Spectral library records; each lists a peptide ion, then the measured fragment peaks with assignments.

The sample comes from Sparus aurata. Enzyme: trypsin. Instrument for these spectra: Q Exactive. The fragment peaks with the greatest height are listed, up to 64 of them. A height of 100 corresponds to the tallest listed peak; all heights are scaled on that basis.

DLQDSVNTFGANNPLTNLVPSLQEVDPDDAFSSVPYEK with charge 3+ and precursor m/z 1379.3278
283.045(3), 294.180(4)
298.175(5) = int(PSL), 328.113(4) = int(DPD)
329.181(4) = a3, 357.176(8) = b3
390.165(10) = int(PYE), 398.238(3)
408.222(4), 426.233(14) = int(NPLT)
439.219(7) = y3, 472.203(4) = b4
518.259(4) = y4-H2O, 536.270(100) = y4
539.319(5) = int(PLTNL), 541.224(4) = b5-H2O
555.276(13) = int(PSLQE), 559.236(3) = b5
635.338(5) = y5, 640.293(5) = b6-H2O
654.344(13) = int(PSLQEV), 658.299(3) = b6
722.370(4) = y6, 769.371(32)
786.220(3), 801.338(5)
809.402(10) = y7, 855.383(3) = b8-H2O
873.395(4) = b8, 895.462(3)
896.470(4), 916.365(4)
956.474(6) = y8, 977.505(4)
981.449(3), 985.424(3)
994.532(5), 1002.449(3) = b9-H2O
1003.437(4) = b9-NH3, 1020.453(3) = b9
1027.508(6) = y9, 1061.994(10) = y19²⁺
1096.463(3), 1142.532(7) = y10
1257.621(4), 1354.612(49) = y12
1358.611(4), 1377.608(4)
1469.639(17) = y13, 1486.725(3)
1542.718(5), 1551.686(3) = y14-NH3
1568.708(5) = y14, 1569.705(11) = b15-NH3
1587.721(6), 1697.745(7) = y15
1808.784(4) = y16-NH3, 1914.936(3)
2122.974(16) = y19, 2125.950(3)
2885.555(3), 3131.962(3)
3153.193(4), 3987.520(4)
Estimated confidence: 0.99